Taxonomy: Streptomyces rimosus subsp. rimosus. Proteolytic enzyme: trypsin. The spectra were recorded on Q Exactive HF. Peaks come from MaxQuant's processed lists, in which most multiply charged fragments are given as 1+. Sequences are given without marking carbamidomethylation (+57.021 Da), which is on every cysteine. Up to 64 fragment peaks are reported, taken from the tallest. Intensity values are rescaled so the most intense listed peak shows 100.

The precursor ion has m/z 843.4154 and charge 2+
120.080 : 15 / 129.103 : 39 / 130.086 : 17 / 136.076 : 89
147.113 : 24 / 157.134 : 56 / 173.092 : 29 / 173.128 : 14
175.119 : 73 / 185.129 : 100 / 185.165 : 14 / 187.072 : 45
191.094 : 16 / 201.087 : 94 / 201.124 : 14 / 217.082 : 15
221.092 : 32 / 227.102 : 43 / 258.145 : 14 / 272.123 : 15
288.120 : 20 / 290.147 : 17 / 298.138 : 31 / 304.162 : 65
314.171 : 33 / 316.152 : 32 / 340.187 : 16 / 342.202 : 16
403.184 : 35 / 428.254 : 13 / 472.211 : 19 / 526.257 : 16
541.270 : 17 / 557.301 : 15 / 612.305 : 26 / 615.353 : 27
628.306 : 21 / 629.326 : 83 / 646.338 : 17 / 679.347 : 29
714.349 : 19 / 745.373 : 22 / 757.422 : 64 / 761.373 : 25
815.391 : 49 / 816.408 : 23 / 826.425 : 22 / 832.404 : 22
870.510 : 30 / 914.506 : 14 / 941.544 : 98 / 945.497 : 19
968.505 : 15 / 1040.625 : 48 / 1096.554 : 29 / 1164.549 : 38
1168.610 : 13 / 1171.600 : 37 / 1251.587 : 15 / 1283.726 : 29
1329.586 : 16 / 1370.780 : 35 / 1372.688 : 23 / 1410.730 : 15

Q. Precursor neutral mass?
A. 1684.816 Da. Working: subtract the proton mass 1.00728 from the m/z, then multiply by 2.

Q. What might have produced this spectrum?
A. IAESGGPELADKLEAEG - almost certain

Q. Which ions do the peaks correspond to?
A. 157.134 is a2+, 185.129 is b2+, 187.072 is y2-H2O+, 288.120 is internal AES, 314.171 is b3+, 340.187 is internal PEL, 428.254 is internal LADK, 526.257 is internal PELAD, 612.305 is b7+, 629.326 is y6-NH3+, 646.338 is y6+, 761.373 is y7+, 815.391 is y8-NH3+, 832.404 is y8+, 945.497 is y9+, 1168.610 is b12+, 1171.600 is y11+, 1372.688 is y14+, 1410.730 is b14+